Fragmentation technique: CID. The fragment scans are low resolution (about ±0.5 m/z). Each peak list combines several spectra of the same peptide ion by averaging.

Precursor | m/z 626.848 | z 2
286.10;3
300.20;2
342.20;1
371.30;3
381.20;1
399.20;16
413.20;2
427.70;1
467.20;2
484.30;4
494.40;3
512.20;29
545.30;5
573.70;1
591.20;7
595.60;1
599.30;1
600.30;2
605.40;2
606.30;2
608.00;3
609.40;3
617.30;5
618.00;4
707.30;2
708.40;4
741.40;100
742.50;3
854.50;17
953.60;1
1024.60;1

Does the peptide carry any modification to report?
No.

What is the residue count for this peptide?
It contains 12 residues.

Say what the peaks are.
y5 545.30, y7 741.40, y8 854.50, b3 300.20, b4 399.20, b5 512.20, b6 609.40, b7 708.40, b4-H2O 381.20, b5-H2O 494.40, a5 484.30, precursor-H2O 2+ 618.00, y7 isotope 742.50

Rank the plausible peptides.
  IDAVIPVPDSAR [firm, 99%]

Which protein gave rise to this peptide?
Amidophosphoribosyltransferase (ade4, P41390), residues 312 to 323.

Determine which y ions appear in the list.
y5, y7 and y8.

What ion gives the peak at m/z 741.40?
It is y7 at m/z 741.40: the last 7 residues (PVPDSAR), charge 1+.